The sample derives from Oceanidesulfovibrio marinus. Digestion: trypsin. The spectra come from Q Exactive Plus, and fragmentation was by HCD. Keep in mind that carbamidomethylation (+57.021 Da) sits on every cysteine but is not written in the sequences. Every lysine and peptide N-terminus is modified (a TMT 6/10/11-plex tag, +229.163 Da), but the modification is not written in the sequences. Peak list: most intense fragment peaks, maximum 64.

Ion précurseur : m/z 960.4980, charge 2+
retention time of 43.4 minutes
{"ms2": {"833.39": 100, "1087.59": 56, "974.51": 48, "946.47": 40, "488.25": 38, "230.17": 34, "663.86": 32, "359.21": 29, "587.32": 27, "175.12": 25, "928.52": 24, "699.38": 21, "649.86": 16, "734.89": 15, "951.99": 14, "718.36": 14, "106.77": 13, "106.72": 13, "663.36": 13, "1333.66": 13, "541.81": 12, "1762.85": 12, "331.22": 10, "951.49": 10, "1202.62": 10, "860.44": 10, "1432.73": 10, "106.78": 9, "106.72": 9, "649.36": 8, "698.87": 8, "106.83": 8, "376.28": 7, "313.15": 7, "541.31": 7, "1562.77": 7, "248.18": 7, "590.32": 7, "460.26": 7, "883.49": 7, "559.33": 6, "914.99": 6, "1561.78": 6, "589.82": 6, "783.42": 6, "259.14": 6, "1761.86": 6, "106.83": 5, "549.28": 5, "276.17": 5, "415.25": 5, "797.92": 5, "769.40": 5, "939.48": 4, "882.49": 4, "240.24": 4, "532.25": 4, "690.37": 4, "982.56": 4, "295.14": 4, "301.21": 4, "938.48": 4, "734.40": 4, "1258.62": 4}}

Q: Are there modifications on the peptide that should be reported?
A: Negative.

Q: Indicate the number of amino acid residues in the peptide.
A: 14 residues in total.

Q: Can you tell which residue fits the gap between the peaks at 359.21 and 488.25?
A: The gap amounts to 129.04; the matching residue is glutamate (E) at residue mass 129.04.

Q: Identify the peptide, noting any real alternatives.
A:
1) EEVMDIPSQICITR (secure)

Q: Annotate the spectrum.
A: 175.12 = y1+, 230.17 = whole tag, 259.14 = y2-NH3+, 276.17 = y2+, 295.14 = internal PSQ-H2O, 313.15 = internal PSQ, 331.22 = a1+, 359.21 = b1+, 460.26 = a2+, 488.25 = b2+, 532.25 = y4-NH3+, 549.28 = y4+, 559.33 = a3+, 587.32 = b3+, 690.37 = a4+, 718.36 = b4+, 833.39 = b5+, 860.44 = y7-NH3+, 946.47 = b6+, 951.49 = precursor-H2O++, 951.99 = precursor-NH3++, 974.51 = y8+, 1087.59 = y9+, 1202.62 = y10+, 1258.62 = b9+, 1333.66 = y11+, 1432.73 = y12+, 1561.78 = y13+, 1562.77 = y13+ isotope

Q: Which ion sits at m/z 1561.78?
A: Assignment for m/z 1561.78: y13+, i.e. the last 13 residues (EVMDIPSQICITR), charge 1+.